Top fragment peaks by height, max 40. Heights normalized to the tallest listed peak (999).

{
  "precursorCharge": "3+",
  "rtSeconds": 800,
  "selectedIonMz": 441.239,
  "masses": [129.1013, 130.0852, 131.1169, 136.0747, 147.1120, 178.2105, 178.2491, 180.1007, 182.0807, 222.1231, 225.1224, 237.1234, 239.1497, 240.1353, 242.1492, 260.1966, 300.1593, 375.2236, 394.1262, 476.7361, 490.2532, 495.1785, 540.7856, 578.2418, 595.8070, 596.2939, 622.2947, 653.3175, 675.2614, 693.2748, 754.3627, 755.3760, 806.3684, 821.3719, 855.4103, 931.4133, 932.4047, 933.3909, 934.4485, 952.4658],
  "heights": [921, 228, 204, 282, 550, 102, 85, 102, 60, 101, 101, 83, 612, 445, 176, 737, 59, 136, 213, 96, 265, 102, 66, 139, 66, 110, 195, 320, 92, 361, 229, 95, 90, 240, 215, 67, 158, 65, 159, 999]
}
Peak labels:
y(1)	147.1120
y(2)	260.1966
y(3)	375.2236
y(4)	490.2532
y(5)	653.3175
y(6)	754.3627
y(7)	855.4103
y(8)	952.4658
y(8)²⁺	476.7361
y(9)²⁺	540.7856
b(2)	242.1492
y(1)-H2O	129.1013
y(1)-NH3	130.0852
y(8)-H2O	934.4485
y(10)-H2O²⁺	595.8070
y(10)-NH3²⁺	596.2939
b(2)-NH3	225.1224
internal YDD	394.1262
internal PTTYDD	693.2748
immonium Y	136.0747
Peptide: LQKPTTYDDIK
Confidence in the match: firm
Mods: none
Chemical formula: C59H96N14O20
Calculated monoisotopic mass: 1320.6925 Da
Intensity explained: 67%
Bond coverage: 9 of 10
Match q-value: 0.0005
Precursor neutral mass: 1320.695 Da
Order taken from the database: L1-Q2

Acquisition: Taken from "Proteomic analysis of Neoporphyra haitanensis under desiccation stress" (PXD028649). Species of origin: Pyropia haitanensis. Conditions of this sample: material: thalli; treatment: desiccation to 5% relative water content. For digestion, trypsin was used. Data were collected with HCD fragmentation on Orbitrap Fusion Lumos.